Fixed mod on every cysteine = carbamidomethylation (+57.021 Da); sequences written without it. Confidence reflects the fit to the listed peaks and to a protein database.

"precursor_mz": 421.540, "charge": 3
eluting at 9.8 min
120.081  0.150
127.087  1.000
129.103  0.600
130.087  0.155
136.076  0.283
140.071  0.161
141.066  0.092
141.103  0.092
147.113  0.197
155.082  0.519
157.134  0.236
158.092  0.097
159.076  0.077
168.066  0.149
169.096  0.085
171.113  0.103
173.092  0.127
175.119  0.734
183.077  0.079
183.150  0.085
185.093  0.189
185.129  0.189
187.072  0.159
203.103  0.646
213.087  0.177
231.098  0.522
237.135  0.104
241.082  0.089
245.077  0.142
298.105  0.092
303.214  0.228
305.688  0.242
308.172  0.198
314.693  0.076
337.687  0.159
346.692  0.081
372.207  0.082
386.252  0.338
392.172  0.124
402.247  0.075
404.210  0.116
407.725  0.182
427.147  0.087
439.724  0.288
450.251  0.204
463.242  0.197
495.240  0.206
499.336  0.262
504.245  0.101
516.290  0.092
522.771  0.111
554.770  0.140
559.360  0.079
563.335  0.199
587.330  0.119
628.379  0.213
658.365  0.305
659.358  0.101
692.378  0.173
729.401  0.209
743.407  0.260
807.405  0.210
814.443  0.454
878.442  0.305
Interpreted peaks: 175.119 y1, 303.214 y2, 450.251 y3, 563.335 y4, 692.378 y5, 346.692 y5 2+, 807.405 y6, 404.210 y6 2+, 878.442 y7, 439.724 y7 2+, 504.245 y8 2+, 554.770 y9 2+, 155.082 b2, 158.092 y1-NH3, 386.252 y3-CH4SO, 499.336 y4-CH4SO, 628.379 y5-CH4SO, 314.693 y5-CH4SO 2+, 337.687 y5-H2O 2+, 743.407 y6-CH4SO, 372.207 y6-CH4SO 2+, 814.443 y7-CH4SO, 407.725 y7-CH4SO 2+, 495.240 y8-H2O 2+, 522.771 y9-CH4SO 2+, 127.087 a2
Peptide: GPTEADELM(ox)KR
ID confidence: firm, 99%
Other candidates: nothing close
Modified residues: oxidation on M9
Matched intensity: 50%
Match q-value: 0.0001
Protein match: Glucose-6-phosphate 1-dehydrogenase (G6PD, P11413)
Residues: 488-498
Measured neutral mass: 1261.598 Da
Stretches of unproven order: G1-P2
Likely also present: IAAANGIGR/2 at m/z 421.75, with 185.129 b2, 402.247 y4, 516.290 y5, 587.330 y6, 658.365 y7, 729.401 y8

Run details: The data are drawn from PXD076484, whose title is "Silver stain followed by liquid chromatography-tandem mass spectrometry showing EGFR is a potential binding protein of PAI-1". Source organism: Homo sapiens. Sample details: strain: Panc-1; material: pancreatic ductal adenocarcinoma cells; treatment: pull-down with bait Flag-PAI-1; extract: anti-Flag immunoprecipitate. Proteolytic enzyme: trypsin. The fragmentation method was HCD, and the measurements were made on Q Exactive Plus.